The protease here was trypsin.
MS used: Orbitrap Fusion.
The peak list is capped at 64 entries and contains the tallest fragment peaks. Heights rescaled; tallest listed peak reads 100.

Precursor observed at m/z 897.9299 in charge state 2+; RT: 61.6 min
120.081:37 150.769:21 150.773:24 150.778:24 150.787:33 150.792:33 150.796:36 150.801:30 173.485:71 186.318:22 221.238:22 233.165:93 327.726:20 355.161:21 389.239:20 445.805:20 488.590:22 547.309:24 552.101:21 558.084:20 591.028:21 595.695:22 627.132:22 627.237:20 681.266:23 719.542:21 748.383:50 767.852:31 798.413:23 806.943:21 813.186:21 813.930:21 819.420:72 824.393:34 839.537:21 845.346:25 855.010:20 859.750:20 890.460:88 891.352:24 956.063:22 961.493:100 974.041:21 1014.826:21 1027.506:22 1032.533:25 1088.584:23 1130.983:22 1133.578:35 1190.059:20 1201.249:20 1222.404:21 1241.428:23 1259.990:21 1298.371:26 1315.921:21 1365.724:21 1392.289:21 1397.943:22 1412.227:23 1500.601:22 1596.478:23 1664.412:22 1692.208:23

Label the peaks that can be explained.
389.24 → y3
547.31 → y5
748.38 → y7
819.42 → y8
890.46 → y9
961.49 → y10
1032.53 → y11
1133.58 → y12
767.85 → y17 2+
824.39 → y18 2+
233.17 → a2
120.08 → imm. F

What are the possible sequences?
FLGGGDDTAAAASNGTLEK
Posterior probability: 99%
Lower-ranked matches: nothing close

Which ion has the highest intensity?
Identity of m/z 961.493: y10 - the last 10 residues (AAASNGTLEK), charge 1+.

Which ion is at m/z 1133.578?
m/z 1133.578 is identified as y12, representing the last 12 residues (TAAAASNGTLEK), charge 1+.

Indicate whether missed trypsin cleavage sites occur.
It has none.

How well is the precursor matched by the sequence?
Expected m/z 897.9289; deviation +1.2 ppm.